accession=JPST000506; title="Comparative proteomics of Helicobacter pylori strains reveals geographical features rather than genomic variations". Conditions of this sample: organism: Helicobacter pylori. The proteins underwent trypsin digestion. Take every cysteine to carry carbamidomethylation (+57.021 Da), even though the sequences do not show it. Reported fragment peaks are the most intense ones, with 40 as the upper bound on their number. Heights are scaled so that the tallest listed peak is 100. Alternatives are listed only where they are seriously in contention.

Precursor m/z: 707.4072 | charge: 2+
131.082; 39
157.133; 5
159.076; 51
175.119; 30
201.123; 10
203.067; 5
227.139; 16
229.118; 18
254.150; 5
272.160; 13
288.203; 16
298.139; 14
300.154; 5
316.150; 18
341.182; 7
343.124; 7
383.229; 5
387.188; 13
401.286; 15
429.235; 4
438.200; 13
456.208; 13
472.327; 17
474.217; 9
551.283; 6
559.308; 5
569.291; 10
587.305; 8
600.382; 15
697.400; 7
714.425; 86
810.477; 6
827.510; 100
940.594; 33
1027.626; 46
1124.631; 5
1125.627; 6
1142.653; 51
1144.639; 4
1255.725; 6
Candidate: SALDSLINQALLR (almost certain, 99%)
Calculated monoisotopic mass: 1412.7987 Da | Precursor error: +0.8 ppm | Share of listed intensity explained: 91% | Bond coverage: 11 of 12 | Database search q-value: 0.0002 | Order taken from the database: S1-A2
Peak assignments:
131.082; 39 a2+
157.133; 5 none
159.076; 51 b2+
175.119; 30 y1+
201.123; 10 internal-SL
203.067; 5 internal-DS
227.139; 16 none
229.118; 18 internal-LD
254.150; 5 b3-H2O+
272.160; 13 b3+
288.203; 16 y2+
298.139; 14 internal-LDS-H2O
300.154; 5 internal-ALD
316.150; 18 internal-LDS
341.182; 7 none
343.124; 7 none
383.229; 5 none
387.188; 13 b4+
401.286; 15 y3+
429.235; 4 internal-LDSL
438.200; 13 none
456.208; 13 b5-H2O+
472.327; 17 y4+
474.217; 9 b5+
551.283; 6 none
559.308; 5 a6+
569.291; 10 b6-H2O+
587.305; 8 b6+
600.382; 15 y5+
697.400; 7 y6-NH3+
714.425; 86 y6+
810.477; 6 y7-NH3+
827.510; 100 y7+
940.594; 33 y8+
1027.626; 46 y9+
1124.631; 5 none
1125.627; 6 y10-NH3+
1142.653; 51 y10+
1144.639; 4 none
1255.725; 6 y11+